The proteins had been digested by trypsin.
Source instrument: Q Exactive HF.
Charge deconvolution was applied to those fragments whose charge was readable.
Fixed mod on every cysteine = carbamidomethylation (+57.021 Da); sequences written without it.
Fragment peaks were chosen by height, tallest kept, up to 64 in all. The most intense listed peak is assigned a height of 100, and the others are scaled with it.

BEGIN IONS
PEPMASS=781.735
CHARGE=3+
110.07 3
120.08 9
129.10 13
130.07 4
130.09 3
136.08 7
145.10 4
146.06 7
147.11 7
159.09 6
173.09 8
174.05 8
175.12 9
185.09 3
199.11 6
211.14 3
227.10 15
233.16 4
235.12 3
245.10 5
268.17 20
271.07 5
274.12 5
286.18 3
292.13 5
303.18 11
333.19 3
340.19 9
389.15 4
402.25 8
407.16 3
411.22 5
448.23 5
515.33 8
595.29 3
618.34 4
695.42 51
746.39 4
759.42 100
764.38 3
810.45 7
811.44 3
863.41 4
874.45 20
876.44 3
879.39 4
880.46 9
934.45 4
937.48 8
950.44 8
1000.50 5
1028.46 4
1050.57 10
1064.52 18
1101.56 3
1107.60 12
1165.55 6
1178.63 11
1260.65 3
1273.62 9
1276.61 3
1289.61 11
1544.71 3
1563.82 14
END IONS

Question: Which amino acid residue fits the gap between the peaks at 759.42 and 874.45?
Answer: Measured gap 115.03 versus residue mass 115.03: a match to aspartate (D).

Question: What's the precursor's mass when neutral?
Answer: 2342.183 Da, calculated as (m/z − 1.00728) × 3.

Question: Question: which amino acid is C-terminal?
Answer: It is arginine (R).

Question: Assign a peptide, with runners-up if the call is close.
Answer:
1. ATIFPHNVGLGATW(kyn)DPM(ox)LVQR [85%]
2. ATIFPHNVGLGATW(kyn)DP(ox)MLVQR [5%]
Same sequence; the site is what is uncertain.

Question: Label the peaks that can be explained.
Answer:
110.07	immonium H
120.08	immonium F
145.10	a2
159.09	immonium W
173.09	b2
175.12	y1
235.12	int(PH)
245.10	int(PM(ox))
268.17	b3-H2O
274.12	int(TW(kyn)-H2O)
286.18	b3
292.13	int(TW(kyn))
303.18	y2
389.15	int(TW(kyn)D-H2O)
402.25	y3
407.16	int(TW(kyn)D)
448.23	int(PHNV)
515.33	y4
618.34	int(PHNVGL)
695.42	y6-CH4SO
759.42	y6
810.45	y7-CH4SO
874.45	y7
880.46	b8
1050.57	b10
1064.52	y8
1107.60	b11
1178.63	b12
1276.61	y11-NH3